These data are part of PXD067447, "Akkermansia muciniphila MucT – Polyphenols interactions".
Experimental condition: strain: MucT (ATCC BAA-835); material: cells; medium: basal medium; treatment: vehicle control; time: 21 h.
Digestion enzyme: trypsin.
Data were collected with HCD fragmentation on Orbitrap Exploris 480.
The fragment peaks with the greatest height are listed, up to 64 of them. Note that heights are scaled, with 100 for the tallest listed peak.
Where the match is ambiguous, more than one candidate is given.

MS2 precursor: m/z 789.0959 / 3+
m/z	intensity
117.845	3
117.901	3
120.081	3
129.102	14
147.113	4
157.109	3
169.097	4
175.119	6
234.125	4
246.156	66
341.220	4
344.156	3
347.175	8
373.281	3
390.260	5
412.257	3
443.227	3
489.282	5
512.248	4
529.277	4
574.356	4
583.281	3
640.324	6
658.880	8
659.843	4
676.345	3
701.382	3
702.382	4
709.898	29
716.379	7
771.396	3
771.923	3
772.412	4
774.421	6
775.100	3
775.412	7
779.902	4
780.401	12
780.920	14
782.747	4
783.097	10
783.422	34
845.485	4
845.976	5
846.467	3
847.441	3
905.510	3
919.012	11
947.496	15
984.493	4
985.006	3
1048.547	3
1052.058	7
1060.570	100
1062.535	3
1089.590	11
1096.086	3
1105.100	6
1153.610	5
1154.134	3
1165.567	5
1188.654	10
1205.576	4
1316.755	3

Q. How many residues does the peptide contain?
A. The peptide is 23 residues long.

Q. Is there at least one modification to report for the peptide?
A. None.

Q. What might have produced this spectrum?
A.
1. RLKPGARPLAGGEDTAVFPADAR - confident, 99%

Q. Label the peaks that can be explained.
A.
120.081,imm. F
157.109,y1-H2O
169.097,int(PA)
175.119,y1
246.156,y2
344.156,y3-NH3
390.260,b7^2
512.248,y5-NH3
529.277,y5
676.345,y6
701.382,b14-NH3^2
709.898,b14^2
775.412,y7
783.097,precursor-H2O^3
783.422,precursor-NH3^3
845.485,b17^2
919.012,b18^2
947.496,y9
984.493,y20^2
1048.547,y21^2
1052.058,b21-NH3^2
1060.570,b21^2
1062.535,y10
1096.086,b22^2
1105.100,y22^2

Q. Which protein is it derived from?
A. Phosphatidylserine decarboxylase-related (Amuc_1652, B2UM27), residues 95 to 117.

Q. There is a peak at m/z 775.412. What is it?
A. Ion y7 is the peak at m/z 775.412: the last 7 residues (VFPADAR), charge 1+.

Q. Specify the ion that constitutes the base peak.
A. m/z 1060.570: b21^2, the first 21 residues (RLKPGARPLAGGEDTAVFPAD), charge 2+.